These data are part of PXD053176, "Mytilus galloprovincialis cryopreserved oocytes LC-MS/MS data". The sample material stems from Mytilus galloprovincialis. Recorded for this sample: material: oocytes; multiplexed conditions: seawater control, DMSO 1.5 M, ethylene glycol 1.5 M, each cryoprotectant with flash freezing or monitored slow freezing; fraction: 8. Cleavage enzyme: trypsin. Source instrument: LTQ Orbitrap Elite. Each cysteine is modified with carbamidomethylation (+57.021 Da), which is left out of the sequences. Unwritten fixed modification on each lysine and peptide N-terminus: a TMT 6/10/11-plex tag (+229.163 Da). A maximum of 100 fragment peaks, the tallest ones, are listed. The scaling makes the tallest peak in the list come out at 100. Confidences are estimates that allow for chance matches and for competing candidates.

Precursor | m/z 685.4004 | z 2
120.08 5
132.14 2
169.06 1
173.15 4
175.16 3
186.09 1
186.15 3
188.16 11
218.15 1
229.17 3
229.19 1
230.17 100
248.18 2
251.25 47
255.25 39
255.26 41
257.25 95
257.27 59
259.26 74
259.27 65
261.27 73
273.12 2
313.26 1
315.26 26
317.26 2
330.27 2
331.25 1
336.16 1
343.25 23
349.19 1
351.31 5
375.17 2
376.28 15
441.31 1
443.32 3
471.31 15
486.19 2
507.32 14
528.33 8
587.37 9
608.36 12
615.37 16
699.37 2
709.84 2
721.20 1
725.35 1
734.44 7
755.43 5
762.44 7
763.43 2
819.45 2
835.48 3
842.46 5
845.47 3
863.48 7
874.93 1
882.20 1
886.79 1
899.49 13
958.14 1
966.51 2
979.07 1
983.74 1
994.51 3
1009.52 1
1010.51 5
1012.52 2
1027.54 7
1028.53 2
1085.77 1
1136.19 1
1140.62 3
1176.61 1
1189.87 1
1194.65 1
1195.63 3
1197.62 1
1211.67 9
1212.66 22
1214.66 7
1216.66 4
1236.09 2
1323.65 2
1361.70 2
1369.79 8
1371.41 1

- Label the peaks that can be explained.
  - y1 +K, 376.28
- y2 +M, 507.32
- y3 +T, 608.36
- y4 +F, 755.43
- y5 +S, 842.46
- y6 +G, 899.49
- y7 +Q, 1027.54
- b1 +L, 343.25
- b2 +Q, 471.31
- b3 +G, 528.33
- b4 +S, 615.37
- b5 +F, 762.44
- b6 +T, 863.48
- y7-NH3, 1010.51
- b6-H2O, 845.47
- a1, 315.26
- a2, 443.32
- a4, 587.37
- a5, 734.44
- parent, 1369.79
- int(QGS), 273.12
- int(SFT), 336.16
- immonium F, 120.08
- cleaved tag, 230.17

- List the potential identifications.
  LQGSFTMK (0.99)

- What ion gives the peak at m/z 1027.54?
  That's y7 at m/z 1027.54, in other words the last 7 residues (QGSFTMK), charge 1+.